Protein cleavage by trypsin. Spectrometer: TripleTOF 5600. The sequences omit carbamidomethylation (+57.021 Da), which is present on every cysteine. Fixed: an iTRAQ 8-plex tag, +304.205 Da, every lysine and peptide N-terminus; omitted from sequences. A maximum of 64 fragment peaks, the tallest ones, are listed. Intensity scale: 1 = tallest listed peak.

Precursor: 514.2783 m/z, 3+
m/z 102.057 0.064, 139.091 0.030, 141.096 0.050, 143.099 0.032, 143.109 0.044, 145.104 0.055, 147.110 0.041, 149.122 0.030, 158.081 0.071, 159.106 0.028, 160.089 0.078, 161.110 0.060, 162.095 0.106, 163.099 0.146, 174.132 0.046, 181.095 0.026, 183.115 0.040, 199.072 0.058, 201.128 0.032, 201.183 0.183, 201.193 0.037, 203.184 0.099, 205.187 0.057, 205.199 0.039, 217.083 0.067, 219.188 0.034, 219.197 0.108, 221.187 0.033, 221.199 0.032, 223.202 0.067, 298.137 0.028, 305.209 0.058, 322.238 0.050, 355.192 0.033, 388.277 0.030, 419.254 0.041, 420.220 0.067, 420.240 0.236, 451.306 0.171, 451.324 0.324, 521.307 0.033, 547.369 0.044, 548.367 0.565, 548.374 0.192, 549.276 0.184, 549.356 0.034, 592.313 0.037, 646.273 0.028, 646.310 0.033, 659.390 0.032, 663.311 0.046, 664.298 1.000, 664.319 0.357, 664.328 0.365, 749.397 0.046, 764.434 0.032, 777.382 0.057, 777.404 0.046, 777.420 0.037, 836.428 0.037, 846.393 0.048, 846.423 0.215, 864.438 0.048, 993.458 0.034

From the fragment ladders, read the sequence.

The precursor appears at m/z 514.2783 with charge 3+; its neutral mass is 1539.813 Da.

y series, C-terminal end first, starting from the mass of water plus a proton (19.018):
y1 451.324: +432.306 = K(+304.21)
y2 548.374: +97.050 = P
y4 764.434: +216.060 = a gap consistent with D + T, or E + S
End of the y ladder to MH+: 776.39 = an unread stretch

Stepping through the b ions from the N-terminus, beginning from a proton (1.007):
b1 420.240: +419.233 = D with the terminal +304.21
b2 549.276: +129.036 = E
b3 664.319: +115.043 = D
b5 864.438: +200.119 = a gap consistent with L/I + S, or T + V
Final b -> MH+ less water: 658.37 = an unread stretch

From b 664.319, y 764.434 and the neutral mass: 113.07 = L/I
From b 864.438, y 764.434 and the neutral mass: 87.04 = S
From b 864.438, y 548.374 and the neutral mass: 129.02 = E

We match the spectrum to DEDISEPK, calculated mass 1539.824 Da. The mass differences alone cannot distinguish L from I.

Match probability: 99%
Peak annotations:
  664.319 b3
  451.324 y1
  420.240 b1
  846.423 b5-18
  548.374 y2
  549.276 b2
  777.382 b4
  864.438 b5
  749.397 a4
  836.428 a5
  993.458 b6
  646.310 b3-18
  659.390 y3-18
  764.434 y4